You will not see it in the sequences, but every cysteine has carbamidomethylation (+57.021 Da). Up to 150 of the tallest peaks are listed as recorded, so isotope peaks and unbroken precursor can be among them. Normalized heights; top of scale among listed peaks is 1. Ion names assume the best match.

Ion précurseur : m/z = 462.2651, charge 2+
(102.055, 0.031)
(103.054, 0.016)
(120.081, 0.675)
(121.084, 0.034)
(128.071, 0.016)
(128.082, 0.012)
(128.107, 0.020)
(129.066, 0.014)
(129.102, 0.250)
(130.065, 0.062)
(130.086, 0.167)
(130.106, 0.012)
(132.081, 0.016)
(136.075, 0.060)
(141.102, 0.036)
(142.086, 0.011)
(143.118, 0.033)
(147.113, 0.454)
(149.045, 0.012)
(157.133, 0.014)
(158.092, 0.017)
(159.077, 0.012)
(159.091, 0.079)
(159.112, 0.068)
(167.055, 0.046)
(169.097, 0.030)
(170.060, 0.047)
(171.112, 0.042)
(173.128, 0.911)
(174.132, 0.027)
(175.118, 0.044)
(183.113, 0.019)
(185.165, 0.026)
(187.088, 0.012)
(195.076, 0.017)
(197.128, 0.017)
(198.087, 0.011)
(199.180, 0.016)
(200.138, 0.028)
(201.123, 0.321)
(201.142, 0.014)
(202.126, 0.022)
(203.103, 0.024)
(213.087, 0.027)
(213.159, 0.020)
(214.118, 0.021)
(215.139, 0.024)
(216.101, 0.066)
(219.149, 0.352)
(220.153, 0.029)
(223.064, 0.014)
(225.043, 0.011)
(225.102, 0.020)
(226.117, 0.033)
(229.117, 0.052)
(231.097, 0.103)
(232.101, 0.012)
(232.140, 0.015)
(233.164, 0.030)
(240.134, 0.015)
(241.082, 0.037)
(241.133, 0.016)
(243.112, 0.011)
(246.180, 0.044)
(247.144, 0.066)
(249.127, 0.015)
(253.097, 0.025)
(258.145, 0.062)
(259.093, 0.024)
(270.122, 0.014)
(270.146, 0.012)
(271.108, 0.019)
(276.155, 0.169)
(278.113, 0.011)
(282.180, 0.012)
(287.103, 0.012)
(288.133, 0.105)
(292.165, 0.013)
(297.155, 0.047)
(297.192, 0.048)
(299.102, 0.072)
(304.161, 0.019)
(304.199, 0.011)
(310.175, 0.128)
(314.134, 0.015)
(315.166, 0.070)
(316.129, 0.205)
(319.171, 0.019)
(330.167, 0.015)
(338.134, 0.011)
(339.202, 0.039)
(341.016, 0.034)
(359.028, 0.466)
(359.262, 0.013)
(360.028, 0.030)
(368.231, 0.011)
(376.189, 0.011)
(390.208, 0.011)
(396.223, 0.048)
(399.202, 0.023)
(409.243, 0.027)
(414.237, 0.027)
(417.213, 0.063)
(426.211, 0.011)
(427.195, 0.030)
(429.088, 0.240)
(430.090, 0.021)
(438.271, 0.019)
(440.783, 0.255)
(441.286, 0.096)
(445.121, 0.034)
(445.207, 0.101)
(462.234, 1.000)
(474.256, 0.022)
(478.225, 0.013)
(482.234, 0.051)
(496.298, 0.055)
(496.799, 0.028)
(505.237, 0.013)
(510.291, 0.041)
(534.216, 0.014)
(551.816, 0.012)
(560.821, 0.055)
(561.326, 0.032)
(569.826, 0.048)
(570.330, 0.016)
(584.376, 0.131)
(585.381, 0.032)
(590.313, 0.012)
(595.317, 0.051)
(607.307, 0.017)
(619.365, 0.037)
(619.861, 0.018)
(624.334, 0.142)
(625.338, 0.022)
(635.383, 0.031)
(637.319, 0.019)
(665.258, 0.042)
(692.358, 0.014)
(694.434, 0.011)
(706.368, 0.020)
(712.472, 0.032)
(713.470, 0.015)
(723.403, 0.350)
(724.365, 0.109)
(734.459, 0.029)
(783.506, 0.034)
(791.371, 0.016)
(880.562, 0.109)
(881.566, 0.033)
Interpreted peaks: 129.102 y1-18 | 130.086 y1-17 | 130.106 y1-18 iso1 | 136.075 immonium Y | 147.113 y1 | 173.128 a2 | 174.132 a2 iso1 | 183.113 b2-18 | 201.123 b2 | 202.126 b2 iso1 | 282.180 b3-18 | 292.165 y2-18 | 297.155 internal VNT-18 | 304.161 y5-17^2 | 310.175 y2 | 315.166 internal VNT | 396.223 b4-18 | 409.243 y3 | 414.237 b4 | 478.225 internal NTVY | 510.291 y4 | 607.307 y5-17 | 624.334 y5 | 625.338 y5 iso1 | 723.403 y6
Proposed peptide: SLVNTVYK
Assignment confidence: near certain, 99%
Molecular formula: C42H70N10O13 | Theoretical neutral mass: 922.5124 Da | Intensity explained: 31% | Bonds covered: 6 of 7 | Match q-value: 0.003
Probable co-eluting peptide: SLELYSGR/2 at m/z 462.74, with 175.118 y1 | 232.140 y2 | 319.171 y3 | 330.167 b3 | 482.234 y4 | 595.317 y5 | 724.365 y6

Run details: Derived from Marchantia polymorpha. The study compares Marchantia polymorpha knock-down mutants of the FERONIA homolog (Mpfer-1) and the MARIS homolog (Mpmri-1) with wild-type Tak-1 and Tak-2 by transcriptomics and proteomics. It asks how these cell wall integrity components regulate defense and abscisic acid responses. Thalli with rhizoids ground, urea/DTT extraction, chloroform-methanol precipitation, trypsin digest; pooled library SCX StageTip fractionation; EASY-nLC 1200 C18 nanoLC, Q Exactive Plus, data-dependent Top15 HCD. Sample conditions: run type: fraction series; material: thallus with rhizoids; pooled conditions: Tak-1, Tak-2, Mpfer-1, Mpmri-1; extract: strong cation exchange fractionation; fraction: SCX fraction 7. The protein sample was treated with trypsin for digestion. Note that the data were acquired on Q Exactive Plus with HCD fragmentation.